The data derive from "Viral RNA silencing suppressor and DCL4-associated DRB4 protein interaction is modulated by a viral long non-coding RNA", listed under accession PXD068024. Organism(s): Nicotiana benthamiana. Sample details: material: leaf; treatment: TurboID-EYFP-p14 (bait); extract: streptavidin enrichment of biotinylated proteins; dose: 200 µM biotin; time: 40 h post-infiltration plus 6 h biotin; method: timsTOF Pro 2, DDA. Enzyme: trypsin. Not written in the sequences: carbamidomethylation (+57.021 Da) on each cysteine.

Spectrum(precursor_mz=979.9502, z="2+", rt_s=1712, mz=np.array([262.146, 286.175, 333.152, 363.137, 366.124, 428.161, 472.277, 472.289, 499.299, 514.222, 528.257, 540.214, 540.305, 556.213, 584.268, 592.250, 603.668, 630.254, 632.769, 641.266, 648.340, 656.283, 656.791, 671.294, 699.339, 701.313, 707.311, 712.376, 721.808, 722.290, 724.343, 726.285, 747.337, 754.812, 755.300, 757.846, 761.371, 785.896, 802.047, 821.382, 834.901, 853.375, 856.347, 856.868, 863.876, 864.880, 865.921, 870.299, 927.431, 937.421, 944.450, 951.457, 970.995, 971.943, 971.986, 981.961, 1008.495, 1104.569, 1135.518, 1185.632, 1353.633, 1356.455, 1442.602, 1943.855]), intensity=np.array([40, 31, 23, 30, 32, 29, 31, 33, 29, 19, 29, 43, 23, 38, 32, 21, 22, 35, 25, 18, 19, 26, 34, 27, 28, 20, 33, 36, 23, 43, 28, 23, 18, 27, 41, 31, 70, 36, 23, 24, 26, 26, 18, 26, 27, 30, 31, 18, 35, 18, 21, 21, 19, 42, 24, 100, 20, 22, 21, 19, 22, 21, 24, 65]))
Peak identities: 648.34: y6; 363.14: b4; 592.25: b6 +TQ; 755.30: b7 +Y; 856.35: b8 +T; 1442.60: b13; 286.18: y3-H2O; 937.42: b9-H2O
Top hit: M[+15.9949]GGTTQYTVNNQMVNATL, highly likely
Modifications: oxidation on M1
Elemental formula: C80H131N23O30S2
Matched intensity: 11%
Cleavages seen: 6 of 17
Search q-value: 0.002
Measured neutral mass: 1957.886 Da
Specificity: one end was not made by the enzyme